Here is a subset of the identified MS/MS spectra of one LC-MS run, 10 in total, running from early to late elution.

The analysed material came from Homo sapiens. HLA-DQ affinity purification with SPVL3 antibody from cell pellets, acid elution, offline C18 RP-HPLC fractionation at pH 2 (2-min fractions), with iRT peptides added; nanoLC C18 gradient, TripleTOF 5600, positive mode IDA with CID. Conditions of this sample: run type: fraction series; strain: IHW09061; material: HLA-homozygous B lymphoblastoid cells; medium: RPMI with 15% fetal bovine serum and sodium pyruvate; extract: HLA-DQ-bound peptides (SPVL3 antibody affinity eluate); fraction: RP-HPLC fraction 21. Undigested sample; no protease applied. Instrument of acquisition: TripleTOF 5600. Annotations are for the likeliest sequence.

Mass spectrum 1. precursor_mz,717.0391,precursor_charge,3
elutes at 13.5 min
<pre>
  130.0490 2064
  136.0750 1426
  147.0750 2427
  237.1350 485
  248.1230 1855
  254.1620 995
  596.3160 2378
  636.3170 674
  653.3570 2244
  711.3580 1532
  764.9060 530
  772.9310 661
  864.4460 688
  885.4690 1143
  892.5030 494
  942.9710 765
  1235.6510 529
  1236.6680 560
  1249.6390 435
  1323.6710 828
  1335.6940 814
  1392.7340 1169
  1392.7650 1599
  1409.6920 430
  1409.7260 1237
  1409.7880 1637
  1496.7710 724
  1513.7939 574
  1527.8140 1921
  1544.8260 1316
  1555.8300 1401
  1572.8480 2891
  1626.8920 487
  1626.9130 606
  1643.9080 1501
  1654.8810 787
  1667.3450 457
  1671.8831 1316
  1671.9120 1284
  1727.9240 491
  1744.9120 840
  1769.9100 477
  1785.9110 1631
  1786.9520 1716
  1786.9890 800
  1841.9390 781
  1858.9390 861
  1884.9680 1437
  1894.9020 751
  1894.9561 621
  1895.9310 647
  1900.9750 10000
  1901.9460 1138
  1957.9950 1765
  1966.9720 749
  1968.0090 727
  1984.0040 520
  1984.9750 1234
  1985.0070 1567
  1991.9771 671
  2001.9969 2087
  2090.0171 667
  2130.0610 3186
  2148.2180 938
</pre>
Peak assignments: y1 = 147.0750, y2 = 248.1230, y13 = 1496.7710, y17 = 1895.9310, b2 = 254.1620, b6 = 653.3570, b13 = 1409.7880, b14 = 1572.8480, b15 = 1671.9120, b16 = 1786.9520, b17 = 1901.9460, y1-NH3 = 130.0490, b2-NH3 = 237.1350, b6-NH3 = 636.3170, b11-H2O = 1235.6510, b11-NH3 = 1236.6680, b12-NH3 = 1335.6940, b13-NH3 = 1392.7340, b14-NH3 = 1555.8300, b15-NH3 = 1654.8810, b16-NH3 = 1769.9100, b16-NH3++ = 885.4690, b17-NH3 = 1884.9680, b17-NH3++ = 942.9710, b18-H2O = 1985.0070, a15 = 1643.9080, p-NH3+++ = 711.3580, imm Y = 136.0750
Leading candidate: RPGRGEPRFISVGYVDDTQ (0.90)
Modified residues: none
Elemental formula: C93H145N29O30
Calculated mass: 2148.0712 Da

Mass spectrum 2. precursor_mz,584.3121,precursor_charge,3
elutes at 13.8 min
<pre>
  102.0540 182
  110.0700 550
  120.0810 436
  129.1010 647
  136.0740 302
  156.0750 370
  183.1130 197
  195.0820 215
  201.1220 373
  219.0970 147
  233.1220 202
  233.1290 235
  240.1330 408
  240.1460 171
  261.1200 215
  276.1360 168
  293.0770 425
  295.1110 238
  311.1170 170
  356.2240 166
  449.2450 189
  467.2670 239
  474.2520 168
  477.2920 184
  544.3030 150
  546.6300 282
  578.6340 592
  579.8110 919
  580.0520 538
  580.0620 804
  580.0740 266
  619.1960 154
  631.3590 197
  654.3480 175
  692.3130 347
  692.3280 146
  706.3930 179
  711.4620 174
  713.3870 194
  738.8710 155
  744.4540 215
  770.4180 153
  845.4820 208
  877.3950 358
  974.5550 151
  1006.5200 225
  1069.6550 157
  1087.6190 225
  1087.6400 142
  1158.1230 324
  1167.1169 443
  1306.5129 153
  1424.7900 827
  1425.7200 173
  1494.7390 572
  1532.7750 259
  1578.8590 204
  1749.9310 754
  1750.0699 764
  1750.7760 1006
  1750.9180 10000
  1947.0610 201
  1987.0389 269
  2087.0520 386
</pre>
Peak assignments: y2 = 219.0970, y5 = 631.3590, y6 = 744.4540, y7 = 845.4820, y8 = 974.5550, y9 = 1087.6190, y9++ = 544.3030, y12 = 1424.7900, y13++ = 770.4180, b13 = 1532.7750, b2-NH3 = 195.0820, p-NH3+++ = 578.6340, p = 1750.9180, imm E = 102.0540, imm H = 110.0700
Leading candidate: NPDHSIIETLRQKAE (0.90)
Modified residues: none
Elemental formula: C74H123N23O26
Calculated mass: 1749.9010 Da
Protein match: Heat shock protein HSP 90-alpha (HSP90AA1, P07900)

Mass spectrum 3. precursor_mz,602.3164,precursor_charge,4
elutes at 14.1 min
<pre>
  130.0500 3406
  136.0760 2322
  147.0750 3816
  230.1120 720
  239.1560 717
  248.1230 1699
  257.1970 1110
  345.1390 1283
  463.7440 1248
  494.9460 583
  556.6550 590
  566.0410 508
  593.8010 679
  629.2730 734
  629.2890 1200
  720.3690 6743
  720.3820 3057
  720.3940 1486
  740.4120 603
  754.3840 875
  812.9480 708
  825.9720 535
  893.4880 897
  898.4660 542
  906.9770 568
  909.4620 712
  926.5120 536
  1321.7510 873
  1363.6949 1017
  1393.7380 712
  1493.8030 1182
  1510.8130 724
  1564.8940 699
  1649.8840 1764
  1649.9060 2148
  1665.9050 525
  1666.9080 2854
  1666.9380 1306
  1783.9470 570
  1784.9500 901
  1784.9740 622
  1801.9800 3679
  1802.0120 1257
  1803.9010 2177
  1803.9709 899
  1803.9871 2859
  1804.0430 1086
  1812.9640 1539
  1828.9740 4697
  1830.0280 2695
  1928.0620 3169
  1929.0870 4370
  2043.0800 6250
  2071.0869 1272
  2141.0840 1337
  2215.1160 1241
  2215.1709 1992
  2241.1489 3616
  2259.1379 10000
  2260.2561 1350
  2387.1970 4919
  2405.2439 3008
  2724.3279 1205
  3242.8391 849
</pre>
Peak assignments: y1 = 147.0750, y2 = 248.1230, b7 = 740.4120, b9++ = 463.7440, b13++ = 720.3940, b14 = 1510.8130, b16 = 1666.9080, b20+++ = 720.3690, y1-NH3 = 130.0500, y2-H2O = 230.1120, y3-H2O = 345.1390, b9-NH3 = 909.4620, b14-NH3 = 1493.8030, b16-NH3 = 1649.8840, b17-NH3 = 1812.9640, b17-NH3++ = 906.9770, b20-H2O = 2141.0840, imm Y = 136.0760
Leading candidate: SVSRPGRGEPRFIAVGYVDDTQ (0.90)
Modified residues: none
Elemental formula: C104H164N32O34
Calculated mass: 2405.2088 Da
Protein match: HLA class I histocompatibility antigen, A alpha chain (HLA-A, P04439)

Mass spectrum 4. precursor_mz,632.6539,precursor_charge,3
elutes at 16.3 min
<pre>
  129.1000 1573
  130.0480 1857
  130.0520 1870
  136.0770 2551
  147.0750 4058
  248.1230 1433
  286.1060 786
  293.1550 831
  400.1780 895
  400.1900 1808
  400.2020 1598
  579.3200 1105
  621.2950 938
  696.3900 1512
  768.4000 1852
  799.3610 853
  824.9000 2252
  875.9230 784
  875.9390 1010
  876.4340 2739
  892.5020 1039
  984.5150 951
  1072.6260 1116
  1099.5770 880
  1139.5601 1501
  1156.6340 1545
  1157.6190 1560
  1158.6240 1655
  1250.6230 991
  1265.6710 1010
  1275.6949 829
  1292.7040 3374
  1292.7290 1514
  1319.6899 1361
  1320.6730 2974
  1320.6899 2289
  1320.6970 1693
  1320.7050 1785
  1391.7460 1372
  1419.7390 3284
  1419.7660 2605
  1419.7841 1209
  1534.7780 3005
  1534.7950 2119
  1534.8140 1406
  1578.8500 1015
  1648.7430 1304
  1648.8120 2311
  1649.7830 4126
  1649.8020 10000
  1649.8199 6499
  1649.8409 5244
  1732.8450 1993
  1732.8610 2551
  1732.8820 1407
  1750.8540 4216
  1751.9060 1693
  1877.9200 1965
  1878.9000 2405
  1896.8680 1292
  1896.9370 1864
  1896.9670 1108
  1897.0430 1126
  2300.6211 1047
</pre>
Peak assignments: y1 = 147.0750, y2 = 248.1230, b3++ = 136.0770, b4 = 400.1900, b10 = 1099.5770, b11 = 1156.6340, b12 = 1319.6899, b15 = 1648.8120, b15++ = 824.9000, y1-NH3 = 130.0480, b11-NH3 = 1139.5601, b16-NH3 = 1732.8450, b11 13C = 1157.6190, b11 13C2 = 1158.6240, b12 13C = 1320.6970
Leading candidate: GRGEPRFISVGYVDDTQ (0.90)
Modified residues: none
Elemental formula: C82H126N24O28
Calculated mass: 1894.9173 Da

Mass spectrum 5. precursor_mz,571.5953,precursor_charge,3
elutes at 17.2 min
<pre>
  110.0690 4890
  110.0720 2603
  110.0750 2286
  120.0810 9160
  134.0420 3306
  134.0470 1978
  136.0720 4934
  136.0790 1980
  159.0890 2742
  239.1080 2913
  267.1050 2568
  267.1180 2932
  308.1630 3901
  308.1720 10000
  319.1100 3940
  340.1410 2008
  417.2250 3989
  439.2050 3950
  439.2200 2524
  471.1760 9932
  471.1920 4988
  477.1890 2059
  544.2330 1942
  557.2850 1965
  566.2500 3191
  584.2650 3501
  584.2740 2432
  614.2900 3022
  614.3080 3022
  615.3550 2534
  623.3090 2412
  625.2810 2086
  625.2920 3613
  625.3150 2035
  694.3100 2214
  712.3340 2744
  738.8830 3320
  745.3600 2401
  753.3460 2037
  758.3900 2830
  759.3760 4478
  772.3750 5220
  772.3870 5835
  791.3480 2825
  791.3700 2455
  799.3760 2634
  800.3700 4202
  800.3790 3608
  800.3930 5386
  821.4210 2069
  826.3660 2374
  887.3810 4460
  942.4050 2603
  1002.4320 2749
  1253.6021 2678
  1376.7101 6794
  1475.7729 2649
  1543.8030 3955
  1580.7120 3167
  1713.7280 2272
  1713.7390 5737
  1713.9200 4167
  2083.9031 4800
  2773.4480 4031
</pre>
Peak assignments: y1 = 134.0470, y4 = 471.1760, y5 = 584.2650, y6 = 712.3340, y7 = 826.3660, y8++ = 471.1920, b3 = 308.1720, b4 = 439.2050, b5 = 625.2920, b6 = 772.3750, b7 = 887.3810, y5-H2O = 566.2500, y6-H2O = 694.3100, internal AHM = 340.1410, imm H = 110.0720, imm F = 120.0810, imm W = 159.0890
Leading candidate: VAHMWFDNQIHEAD (0.99)
Modified residues: none
Elemental formula: C76H105N21O23S
Calculated mass: 1711.7413 Da

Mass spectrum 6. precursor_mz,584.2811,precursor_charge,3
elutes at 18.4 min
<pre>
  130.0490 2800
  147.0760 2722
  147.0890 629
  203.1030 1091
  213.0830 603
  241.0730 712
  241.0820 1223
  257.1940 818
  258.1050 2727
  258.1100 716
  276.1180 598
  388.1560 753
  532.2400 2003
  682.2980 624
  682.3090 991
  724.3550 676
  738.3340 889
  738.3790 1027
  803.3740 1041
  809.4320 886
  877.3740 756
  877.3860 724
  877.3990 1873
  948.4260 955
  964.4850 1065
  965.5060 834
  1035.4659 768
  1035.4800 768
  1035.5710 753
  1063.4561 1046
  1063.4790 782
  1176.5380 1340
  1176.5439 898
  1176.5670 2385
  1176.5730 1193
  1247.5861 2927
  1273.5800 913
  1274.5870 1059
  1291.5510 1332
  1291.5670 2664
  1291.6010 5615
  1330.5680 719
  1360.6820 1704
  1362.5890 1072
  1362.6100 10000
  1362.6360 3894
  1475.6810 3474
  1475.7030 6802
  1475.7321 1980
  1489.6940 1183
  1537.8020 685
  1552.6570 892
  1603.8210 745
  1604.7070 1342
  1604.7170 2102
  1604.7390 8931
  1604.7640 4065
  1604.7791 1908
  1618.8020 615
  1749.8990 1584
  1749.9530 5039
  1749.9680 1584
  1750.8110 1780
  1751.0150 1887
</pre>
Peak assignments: y1 = 147.0760, y2 = 276.1180, b2 = 213.0830, b7 = 877.3860, b8 = 1063.4790, b8++ = 532.2400, b9 = 1176.5439, b10 = 1291.5670, b11 = 1362.6100, b12 = 1475.7030, b12++ = 738.3340, b13 = 1604.7390, y1-NH3 = 130.0490, y2-H2O = 258.1100, b10-H2O = 1273.5800, a8 = 1035.4659, p = 1750.8110, b10-H2O 13C = 1274.5870
Leading candidate: DPDHRQQWIDAIEQ (0.99)
Modified residues: none
Elemental formula: C75H111N23O26
Calculated mass: 1749.8071 Da
Protein match: Ceramide transfer protein (CERT1, Q9Y5P4)

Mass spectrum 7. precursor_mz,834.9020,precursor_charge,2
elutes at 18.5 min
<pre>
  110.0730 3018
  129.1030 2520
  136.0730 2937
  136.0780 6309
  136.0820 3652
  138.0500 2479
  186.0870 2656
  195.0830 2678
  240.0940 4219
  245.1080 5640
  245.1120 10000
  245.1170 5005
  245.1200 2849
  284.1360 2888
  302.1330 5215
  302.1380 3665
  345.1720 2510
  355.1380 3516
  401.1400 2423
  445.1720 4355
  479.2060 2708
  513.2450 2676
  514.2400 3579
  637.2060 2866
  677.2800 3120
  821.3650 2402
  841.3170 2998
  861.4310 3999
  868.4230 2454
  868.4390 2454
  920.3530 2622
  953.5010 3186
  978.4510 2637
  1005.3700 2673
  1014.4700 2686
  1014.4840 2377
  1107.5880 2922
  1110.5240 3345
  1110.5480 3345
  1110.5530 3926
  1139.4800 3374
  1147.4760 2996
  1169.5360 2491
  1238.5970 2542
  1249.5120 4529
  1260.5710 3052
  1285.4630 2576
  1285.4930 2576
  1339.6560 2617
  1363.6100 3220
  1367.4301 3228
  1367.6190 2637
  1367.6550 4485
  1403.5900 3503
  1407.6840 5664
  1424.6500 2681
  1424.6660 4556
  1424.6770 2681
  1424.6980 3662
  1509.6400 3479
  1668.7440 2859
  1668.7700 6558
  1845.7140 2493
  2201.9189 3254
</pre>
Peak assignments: y2 = 245.1120, y3 = 302.1330, b4 = 514.2400, b7 = 868.4230, b9 = 1110.5480, b10 = 1238.5970, b11 = 1367.6550, b12 = 1424.6660, b12-NH3 = 1407.6840, a11 = 1339.6560, p = 1668.7700
Leading candidate: MEPRAPWIEQEGPE (0.90)
Modified residues: none
Elemental formula: C73H109N19O24S
Calculated mass: 1667.7614 Da
Protein match: HLA class I histocompatibility antigen, A alpha chain (HLA-A, P04439)

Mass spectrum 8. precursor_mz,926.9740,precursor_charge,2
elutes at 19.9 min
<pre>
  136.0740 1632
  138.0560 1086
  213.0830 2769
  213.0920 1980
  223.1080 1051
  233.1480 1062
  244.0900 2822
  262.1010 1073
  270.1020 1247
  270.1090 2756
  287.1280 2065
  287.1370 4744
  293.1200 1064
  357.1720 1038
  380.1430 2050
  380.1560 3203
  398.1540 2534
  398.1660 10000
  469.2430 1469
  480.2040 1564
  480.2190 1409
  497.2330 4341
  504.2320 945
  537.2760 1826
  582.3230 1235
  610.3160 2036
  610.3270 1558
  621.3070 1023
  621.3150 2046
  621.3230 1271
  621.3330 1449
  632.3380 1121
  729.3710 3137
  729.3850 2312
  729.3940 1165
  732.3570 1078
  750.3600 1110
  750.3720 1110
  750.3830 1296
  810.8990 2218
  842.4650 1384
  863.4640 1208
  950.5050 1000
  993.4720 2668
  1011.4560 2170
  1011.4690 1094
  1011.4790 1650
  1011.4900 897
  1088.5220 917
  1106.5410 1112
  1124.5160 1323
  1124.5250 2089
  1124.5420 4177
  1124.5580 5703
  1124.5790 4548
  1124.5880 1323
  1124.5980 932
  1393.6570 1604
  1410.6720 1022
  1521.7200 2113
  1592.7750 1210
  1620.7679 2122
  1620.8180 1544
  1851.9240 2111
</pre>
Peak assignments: y2 = 233.1480, y7 = 729.3710, y8 = 842.4650, b3 = 262.1010, b5 = 504.2320, b6 = 632.3380, b9 = 1011.4690, b10 = 1124.5420, b13 = 1393.6570, b14 = 1521.7200, b15 = 1620.7679, b15++ = 810.8990, b3-H2O = 244.0900, b4-H2O = 357.1720, b9-H2O = 993.4720, b9-H2O++ = 497.2330, b10-H2O = 1106.5410, a15 = 1592.7750, internal PDG = 270.1090, internal SYE = 380.1430, internal PDGQ = 398.1660, internal PDGQVI = 610.3270, imm Y = 136.0740
Leading candidate: SSSLEKSYELPDGQVIT (0.99)
Modified residues: none
Elemental formula: C80H129N19O31
Calculated mass: 1851.9102 Da

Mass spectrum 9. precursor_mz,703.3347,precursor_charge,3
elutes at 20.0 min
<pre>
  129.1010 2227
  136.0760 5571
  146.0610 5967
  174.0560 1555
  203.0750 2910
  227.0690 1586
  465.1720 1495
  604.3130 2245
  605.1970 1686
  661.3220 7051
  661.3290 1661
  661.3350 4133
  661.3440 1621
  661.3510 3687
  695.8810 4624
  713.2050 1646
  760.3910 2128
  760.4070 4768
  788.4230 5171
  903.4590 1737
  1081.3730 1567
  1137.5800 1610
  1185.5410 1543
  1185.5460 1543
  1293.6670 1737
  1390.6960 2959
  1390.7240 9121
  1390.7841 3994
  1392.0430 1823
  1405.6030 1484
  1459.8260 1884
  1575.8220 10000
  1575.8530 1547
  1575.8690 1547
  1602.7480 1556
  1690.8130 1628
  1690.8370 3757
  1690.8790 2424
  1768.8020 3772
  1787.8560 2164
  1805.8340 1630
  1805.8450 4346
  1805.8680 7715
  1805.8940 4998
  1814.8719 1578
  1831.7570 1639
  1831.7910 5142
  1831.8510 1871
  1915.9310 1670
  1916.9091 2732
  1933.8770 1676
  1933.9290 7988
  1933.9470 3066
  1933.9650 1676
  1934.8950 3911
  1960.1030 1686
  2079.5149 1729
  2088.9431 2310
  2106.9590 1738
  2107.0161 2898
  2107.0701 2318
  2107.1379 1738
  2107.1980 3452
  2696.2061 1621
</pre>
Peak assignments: y5 = 604.3130, y6 = 661.3290, y7 = 760.3910, y10 = 1137.5800, y11 = 1293.6670, y12 = 1390.7240, y12++ = 695.8810, y14 = 1575.8220, y14++ = 788.4230, y15 = 1690.8370, y16 = 1805.8680, y16++ = 903.4590, y17 = 1934.8950, b1 = 174.0560, b10 = 1185.5410, y16-H2O = 1787.8560, y17-H2O = 1916.9091, a1 = 146.0610, imm Y = 136.0760
Leading candidate: (+42.01)-MEDDGQPRTLYVGNLSRD (0.99)
Modified residues: acetylation on the N-terminus
Elemental formula: C87H138N26O33S
Calculated mass: 2106.9640 Da
Protein match: Nucleolysin TIAR (TIAL1, Q01085)

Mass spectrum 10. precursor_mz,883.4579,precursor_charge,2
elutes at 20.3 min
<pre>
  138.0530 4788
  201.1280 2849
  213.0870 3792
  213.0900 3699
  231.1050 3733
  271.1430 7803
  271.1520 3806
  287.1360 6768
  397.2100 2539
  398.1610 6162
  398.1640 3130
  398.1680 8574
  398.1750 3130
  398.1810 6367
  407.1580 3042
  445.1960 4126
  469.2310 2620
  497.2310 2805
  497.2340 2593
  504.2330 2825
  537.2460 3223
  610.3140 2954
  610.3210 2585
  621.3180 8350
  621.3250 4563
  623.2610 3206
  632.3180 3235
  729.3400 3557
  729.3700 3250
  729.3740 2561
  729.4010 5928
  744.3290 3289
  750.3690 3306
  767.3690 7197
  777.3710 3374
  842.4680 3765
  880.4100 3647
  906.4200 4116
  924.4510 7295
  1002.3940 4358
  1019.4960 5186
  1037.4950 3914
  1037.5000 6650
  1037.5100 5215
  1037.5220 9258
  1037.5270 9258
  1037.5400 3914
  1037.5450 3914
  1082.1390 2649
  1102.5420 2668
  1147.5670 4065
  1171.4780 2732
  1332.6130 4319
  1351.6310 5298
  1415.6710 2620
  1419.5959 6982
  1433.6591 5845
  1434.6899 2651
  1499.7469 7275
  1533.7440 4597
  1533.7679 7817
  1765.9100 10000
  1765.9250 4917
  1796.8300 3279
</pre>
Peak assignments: y7 = 729.3740, y8 = 842.4680, b6 = 632.3180, b8 = 924.4510, b9 = 1037.5100, b13 = 1434.6899, b14 = 1533.7440, b14++ = 767.3690, b7-H2O = 777.3710, b8-H2O = 906.4200, b9-H2O = 1019.4960
Leading candidate: SSLEKSYELPDGQVIT (0.90)
Modified residues: none
Elemental formula: C77H124N18O29
Calculated mass: 1764.8782 Da